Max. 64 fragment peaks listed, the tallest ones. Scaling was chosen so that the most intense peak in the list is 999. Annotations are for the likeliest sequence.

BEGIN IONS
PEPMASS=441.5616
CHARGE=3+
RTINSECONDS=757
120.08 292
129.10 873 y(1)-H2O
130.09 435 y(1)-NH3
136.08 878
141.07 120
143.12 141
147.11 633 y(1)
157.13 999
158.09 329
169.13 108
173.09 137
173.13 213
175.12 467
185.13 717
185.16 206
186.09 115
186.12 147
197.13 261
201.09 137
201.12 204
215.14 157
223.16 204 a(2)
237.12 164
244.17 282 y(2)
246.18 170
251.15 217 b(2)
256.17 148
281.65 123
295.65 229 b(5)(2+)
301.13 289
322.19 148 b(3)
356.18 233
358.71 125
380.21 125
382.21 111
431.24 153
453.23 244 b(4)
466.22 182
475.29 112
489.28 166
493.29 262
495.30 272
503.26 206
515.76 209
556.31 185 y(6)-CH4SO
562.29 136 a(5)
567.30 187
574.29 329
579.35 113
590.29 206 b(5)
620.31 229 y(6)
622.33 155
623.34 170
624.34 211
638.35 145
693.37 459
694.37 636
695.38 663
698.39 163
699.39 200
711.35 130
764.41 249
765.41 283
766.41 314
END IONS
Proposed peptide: HLAMHIAAM(ox)SPK, 99%
Calculated monoisotopic mass: 1321.6635 Da
Matched intensity: 24%
Cleavages seen: 7 of 11
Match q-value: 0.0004

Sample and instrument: Protease: trypsin. Data were collected with HCD fragmentation on Orbitrap Fusion.